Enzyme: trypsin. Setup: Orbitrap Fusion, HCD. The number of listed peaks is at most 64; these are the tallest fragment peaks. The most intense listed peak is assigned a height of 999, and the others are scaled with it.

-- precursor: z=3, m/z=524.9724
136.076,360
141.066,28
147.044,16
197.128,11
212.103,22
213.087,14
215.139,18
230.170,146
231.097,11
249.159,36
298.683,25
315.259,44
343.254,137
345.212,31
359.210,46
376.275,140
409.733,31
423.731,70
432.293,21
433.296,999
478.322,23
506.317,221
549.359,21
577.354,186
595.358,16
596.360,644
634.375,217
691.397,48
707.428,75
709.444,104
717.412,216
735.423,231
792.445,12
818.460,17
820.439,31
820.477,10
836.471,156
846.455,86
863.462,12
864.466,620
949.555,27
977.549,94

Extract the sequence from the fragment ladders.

The neutral mass calculated from the precursor m/z 524.9724 and charge 3+ is 1571.895 Da.

Here is the y series, read from the C-terminus and starting from water plus a proton (19.018):
y1 376.275: +357.257 = K(+229.16)
y2 433.296: +57.021 = G
y3 596.360: +163.064 = Y
y4 709.444: +113.084 = L/I
Remaining mass between the last y ion and MH+: 863.46 = residues left unassigned

b ladder, starting at 1.007 for a proton, read from the N-terminus:
b1 343.254: +342.247 = L/I with the terminal +229.16
b2 506.317: +163.063 = Y
b3 577.354: +71.037 = A
b4 634.375: +57.021 = G
b5 735.423: +101.048 = T
b6 864.466: +129.043 = E
b7 977.549: +113.083 = L/I
The last b ion falls 577.34 short of MH+ minus water, which corresponds to residues left unassigned

For the matched peptide, (+229.16)-LYAGTELYGK(+229.16), the calculated mass is 1571.896 Da. The steps do not tell L from I, so the letters chosen there are not shown by the ladders.

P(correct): 0.99
Fragment assignments:
- y2, 433.296
- y3, 596.360
- b6, 864.466
- imm(Y), 136.076
- b5, 735.423
- b2, 506.317
- b4, 634.375
- b5-H2O, 717.412
- b3, 577.354
- a6, 836.471
- tag ion, 230.170
- y1, 376.275
- b1, 343.254
- y4, 709.444
- b7, 977.549
- b6-H2O, 846.455
- a5, 707.428
- a1, 315.259
- a7, 949.555
- y3++, 298.683
- a2, 478.322
- a3, 549.359
- internal-TE-H2O, 213.087
- internal-TE, 231.097
- y5-H2O, 820.477